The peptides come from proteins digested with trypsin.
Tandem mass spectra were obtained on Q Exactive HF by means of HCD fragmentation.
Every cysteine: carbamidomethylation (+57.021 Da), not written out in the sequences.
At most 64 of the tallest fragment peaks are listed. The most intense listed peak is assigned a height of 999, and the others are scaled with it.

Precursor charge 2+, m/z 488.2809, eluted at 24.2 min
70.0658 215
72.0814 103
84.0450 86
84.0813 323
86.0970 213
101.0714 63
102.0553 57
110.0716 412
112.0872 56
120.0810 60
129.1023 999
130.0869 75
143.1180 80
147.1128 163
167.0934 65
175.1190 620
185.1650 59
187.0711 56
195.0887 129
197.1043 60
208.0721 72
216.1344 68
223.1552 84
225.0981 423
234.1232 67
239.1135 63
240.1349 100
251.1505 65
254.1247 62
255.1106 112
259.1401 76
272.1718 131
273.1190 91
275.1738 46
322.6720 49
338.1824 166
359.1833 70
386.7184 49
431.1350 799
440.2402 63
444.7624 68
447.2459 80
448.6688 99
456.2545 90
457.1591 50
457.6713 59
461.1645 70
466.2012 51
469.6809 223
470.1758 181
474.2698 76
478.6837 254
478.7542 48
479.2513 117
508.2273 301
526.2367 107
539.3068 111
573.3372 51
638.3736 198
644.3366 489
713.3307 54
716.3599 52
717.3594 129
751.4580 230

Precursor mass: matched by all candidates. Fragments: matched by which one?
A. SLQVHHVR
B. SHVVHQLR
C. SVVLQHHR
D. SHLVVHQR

D.

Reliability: 99%
Labelled peaks: 72.0814 = immonium V; 84.0450 = immonium Q-NH3; 86.0970 = immonium L/I; 101.0714 = immonium Q; 110.0716 = immonium H; 112.0872 = immonium R-NH3; 175.1190 = y1; 197.1043 = a2; 225.0981 = b2; 338.1824 = b3; 440.2402 = y3; 444.7624 = y7^2; 539.3068 = y4; 638.3736 = y5; 751.4580 = y6